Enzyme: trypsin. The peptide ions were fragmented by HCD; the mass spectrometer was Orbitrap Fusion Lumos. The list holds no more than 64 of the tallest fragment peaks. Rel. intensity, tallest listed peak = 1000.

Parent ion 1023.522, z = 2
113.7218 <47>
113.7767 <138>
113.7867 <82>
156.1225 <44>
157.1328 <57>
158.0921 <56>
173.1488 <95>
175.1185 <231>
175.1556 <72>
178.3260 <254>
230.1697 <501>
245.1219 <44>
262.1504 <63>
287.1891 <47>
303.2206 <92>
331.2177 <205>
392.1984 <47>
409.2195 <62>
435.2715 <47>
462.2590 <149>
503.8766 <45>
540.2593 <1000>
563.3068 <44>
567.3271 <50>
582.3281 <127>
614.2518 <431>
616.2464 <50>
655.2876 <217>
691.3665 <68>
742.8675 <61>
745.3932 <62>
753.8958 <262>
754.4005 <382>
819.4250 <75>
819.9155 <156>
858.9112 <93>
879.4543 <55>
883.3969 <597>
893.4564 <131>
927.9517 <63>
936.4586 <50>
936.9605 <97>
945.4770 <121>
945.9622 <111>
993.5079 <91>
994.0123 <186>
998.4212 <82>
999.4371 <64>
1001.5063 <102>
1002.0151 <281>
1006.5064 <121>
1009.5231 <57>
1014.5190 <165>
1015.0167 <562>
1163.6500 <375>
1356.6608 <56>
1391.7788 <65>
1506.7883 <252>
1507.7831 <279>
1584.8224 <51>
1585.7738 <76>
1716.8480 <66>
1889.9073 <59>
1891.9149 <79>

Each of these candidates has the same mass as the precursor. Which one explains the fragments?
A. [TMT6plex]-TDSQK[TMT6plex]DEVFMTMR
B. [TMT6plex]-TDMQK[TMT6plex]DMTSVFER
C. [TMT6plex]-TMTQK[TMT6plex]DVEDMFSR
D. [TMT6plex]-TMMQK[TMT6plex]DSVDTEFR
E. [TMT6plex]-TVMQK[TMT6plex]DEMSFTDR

Choose C, [TMT6plex]-TMTQK[TMT6plex]DVEDMFSR. Ion types: b and y; matched: 3 for A, 3 for B, 17 for C, 4 for D and 3 for E.

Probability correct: 0.99
Ions assigned: 158.0921 [y1-NH3]; 175.1185 [y1]; 230.1697 [tag ion]; 245.1219 [y2-NH3]; 262.1504 [y2]; 303.2206 [a1]; 331.2177 [b1]; 409.2195 [y3]; 462.2590 [b2]; 540.2593 [y4]; 563.3068 [b3]; 582.3281 [b6 2+]; 655.2876 [y5]; 691.3665 [b4]; 753.8958 [b9 2+]; 754.4005 [b9 2+ isotope]; 819.4250 [b10 2+]; 883.3969 [y7]; 927.9517 [b12-NH3 2+]; 936.4586 [b12 2+]; 936.9605 [b12 2+ isotope]; 998.4212 [y8]; 1014.5190 [precursor-H2O 2+]; 1015.0167 [precursor-NH3 2+]; 1163.6500 [b6]; 1506.7883 [b9]; 1507.7831 [b9 isotope]